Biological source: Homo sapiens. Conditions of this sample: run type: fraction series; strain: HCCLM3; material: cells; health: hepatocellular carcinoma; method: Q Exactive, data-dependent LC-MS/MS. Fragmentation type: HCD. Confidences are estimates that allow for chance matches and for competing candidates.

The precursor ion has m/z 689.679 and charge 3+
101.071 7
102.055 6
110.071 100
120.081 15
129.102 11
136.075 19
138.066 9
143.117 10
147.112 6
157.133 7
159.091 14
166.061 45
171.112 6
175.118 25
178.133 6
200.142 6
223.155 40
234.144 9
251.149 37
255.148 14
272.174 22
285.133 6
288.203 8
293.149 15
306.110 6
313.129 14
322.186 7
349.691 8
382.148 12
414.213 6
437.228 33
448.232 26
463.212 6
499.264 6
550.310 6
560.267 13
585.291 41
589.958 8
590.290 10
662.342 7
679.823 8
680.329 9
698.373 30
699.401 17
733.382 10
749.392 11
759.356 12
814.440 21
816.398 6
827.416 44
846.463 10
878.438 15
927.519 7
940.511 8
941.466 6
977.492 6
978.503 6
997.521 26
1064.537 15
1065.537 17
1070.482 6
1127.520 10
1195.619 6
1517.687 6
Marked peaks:
y1 +R 175.118
y2 +I 288.203
y3 +C[Carbamidomethyl] 448.232
y4 +H 585.291
y4^2+ 293.149
y5 +L 698.373
y5^2+ 349.691
y6 +E 827.416
y6^2+ 414.213
y8 +GI 997.521
y8^2+ 499.264
y12^2+ 759.356
y14^3+ +HI 589.958
b3 +WLH 437.228
b4 +I 550.310
b9 1127.520
b7-NH3^2+ 463.212
a2 272.174
int(GI-CO) 143.117
int(GI) 171.112
int(LH-CO) 223.155
int(LH) 251.149
immonium Q 101.071
immonium E 102.055
immonium H 110.071
immonium Y 136.075
immonium W 159.091
y14^3+ M+1 590.290
Best candidate: WLHIYDNQGIELHC[Carbamidomethyl]IR (confident, 99%)
PTMs: carbamidomethylation on C14
Molecular formula: C93H139N27O25S
Share of listed intensity explained: 60%
Protein: WD repeat-containing protein 46 (WDR46, O15213)
Protein positions: 258-273
Protein's organism: Homo sapiens